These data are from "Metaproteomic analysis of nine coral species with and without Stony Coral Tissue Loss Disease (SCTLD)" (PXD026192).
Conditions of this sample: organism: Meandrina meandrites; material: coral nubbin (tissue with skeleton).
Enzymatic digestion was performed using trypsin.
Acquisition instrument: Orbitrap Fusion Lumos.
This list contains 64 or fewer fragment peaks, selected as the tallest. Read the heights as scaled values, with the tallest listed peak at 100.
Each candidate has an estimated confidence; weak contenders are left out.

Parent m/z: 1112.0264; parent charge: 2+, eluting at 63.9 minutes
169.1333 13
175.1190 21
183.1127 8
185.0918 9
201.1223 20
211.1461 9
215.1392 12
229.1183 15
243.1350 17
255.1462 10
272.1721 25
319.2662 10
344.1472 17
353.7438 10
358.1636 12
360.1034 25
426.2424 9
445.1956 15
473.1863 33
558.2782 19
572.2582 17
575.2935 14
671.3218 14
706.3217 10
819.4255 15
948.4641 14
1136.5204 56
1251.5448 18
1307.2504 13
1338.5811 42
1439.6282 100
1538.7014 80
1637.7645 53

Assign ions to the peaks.
175.1190,y1
183.1127,internal VT-18
201.1223,internal VT
215.1392,a2
229.1183,internal DI
243.1350,b2
255.1462,y2-17
272.1721,y2
344.1472,internal DDI
358.1636,b3
360.1034,internal EDD
445.1956,a4
473.1863,b4
558.2782,y5-17
575.2935,y5
819.4255,y7
948.4641,y8
1136.5204,y10
1251.5448,y11
1338.5811,y12
1439.6282,y13
1538.7014,y14
1637.7645,y15

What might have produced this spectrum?
1. IEDDIVVTSDGMELMTCVPR [99%]

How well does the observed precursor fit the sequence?
Theoretical m/z 1112.0207; mass error +5.1 ppm.

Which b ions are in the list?
b2, b3 and b4.